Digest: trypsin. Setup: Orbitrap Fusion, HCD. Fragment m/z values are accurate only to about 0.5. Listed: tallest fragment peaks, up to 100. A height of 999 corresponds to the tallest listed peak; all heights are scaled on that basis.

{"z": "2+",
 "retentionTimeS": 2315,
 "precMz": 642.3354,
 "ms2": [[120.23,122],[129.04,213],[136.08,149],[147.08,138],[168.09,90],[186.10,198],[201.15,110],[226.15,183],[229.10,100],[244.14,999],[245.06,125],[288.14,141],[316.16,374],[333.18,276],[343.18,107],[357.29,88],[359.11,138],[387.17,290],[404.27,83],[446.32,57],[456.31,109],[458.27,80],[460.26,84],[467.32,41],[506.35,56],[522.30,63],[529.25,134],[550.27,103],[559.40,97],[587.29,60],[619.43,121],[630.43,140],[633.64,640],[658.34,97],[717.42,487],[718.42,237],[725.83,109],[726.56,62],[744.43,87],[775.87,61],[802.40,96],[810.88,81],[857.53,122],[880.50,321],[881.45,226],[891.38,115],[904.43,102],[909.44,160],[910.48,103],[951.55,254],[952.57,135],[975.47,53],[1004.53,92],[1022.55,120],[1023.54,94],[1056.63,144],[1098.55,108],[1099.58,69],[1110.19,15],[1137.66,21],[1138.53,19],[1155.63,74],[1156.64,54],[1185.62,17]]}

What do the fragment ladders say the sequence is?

A neutral mass of 1282.656 Da follows from the precursor at m/z 642.3354 with charge 2+.

y series, reading in from the C-terminus, initial value water plus a proton (19.018):
y1 147.08: +128.06 = K/Q
y2 244.14: +97.06 = P
y3 357.29: +113.15 = L/I
y4 458.27: +100.98 = T
y5 529.25: +70.98 = A
y6 630.43: +101.18 = T
y7 717.42: +86.99 = S
y8 880.50: +163.08 = Y
y9 951.55: +71.05 = A
y10 1098.55: +147.00 = F
y11 1155.63: +57.08 = G
Going from the last y ion to the whole peptide (MH+): 128.03 = K/Q

Series: b; read from: N-terminus; start: a proton (1.007):
b2 186.10: +185.09 = a gap, perhaps A + N, or G + K/Q
b3 333.18: +147.08 = F
b4 404.27: +71.09 = A

Match: QGFAYSTATIPK, calculated mass 1282.656 Da. Telling L from I or K from Q takes more than these masses.

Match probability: 99%
Fragment assignments:
120.23	F immonium
129.04	y1-H2O
136.08	Y immonium
147.08	y1
168.09	b2-H2O
186.10	b2
226.15	y2-H2O
244.14	y2
316.16	b3-NH3 or y6²⁺
333.18	b3
357.29	y3
387.17	b4-NH3
404.27	b4
458.27	y4
467.32	y9-H2O²⁺
529.25	y5
550.27	b5-NH3
630.43	y6
633.64	precursor-H2O²⁺
717.42	y7
718.42	y7+i
880.50	y8
881.45	y8+i
909.44	b9-H2O
910.48	b9-H2O+i
951.55	y9
952.57	y9+i
1022.55	b10-H2O
1023.54	b10-H2O+i
1098.55	y10
1099.58	y10+i
1155.63	y11
1156.64	y11+i